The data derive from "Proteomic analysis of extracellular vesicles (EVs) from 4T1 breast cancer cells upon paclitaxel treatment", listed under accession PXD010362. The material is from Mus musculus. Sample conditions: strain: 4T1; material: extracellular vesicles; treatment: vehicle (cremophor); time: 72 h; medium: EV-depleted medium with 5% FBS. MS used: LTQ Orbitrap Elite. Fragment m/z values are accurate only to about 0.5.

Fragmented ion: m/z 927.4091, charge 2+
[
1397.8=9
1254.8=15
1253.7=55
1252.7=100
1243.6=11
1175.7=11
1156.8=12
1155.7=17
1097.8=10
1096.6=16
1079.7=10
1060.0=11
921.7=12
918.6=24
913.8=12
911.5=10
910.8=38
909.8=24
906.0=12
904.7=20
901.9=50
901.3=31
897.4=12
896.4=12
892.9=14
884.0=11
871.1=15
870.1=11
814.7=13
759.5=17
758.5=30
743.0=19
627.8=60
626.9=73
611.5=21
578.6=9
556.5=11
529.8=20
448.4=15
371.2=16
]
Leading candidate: [Ammonia-loss]-C[Carbamidomethyl]QVSGSPPHYFYWSR
Confidence: 0.99
Chemical formula: C86H112N22O23S
Calculated monoisotopic mass: 1852.7991 Da
Error: +2.4 ppm
Bonds covered: 8 of 14
From protein: Basement membrane-specific heparan sulfate proteoglycan core protein (Hspg2, Q05793)
Species: Mus musculus
Order taken from the database: C1-V3, S4-S6, W13-R15
Matched peaks:
- 371.2: b3
- 448.4: y3
- 529.8: y7 2+
- 578.6: y8 2+
- 611.5: y4
- 626.9: y9 2+
- 758.5: y5
- 759.5: y5 13C
- 918.6: precursor-H2O 2+
- 921.7: y6
- 1096.6: b10
- 1097.8: b10 13C
- 1155.7: y8
- 1156.8: y8 13C
- 1243.6: b11
- 1252.7: y9
- 1253.7: y9 13C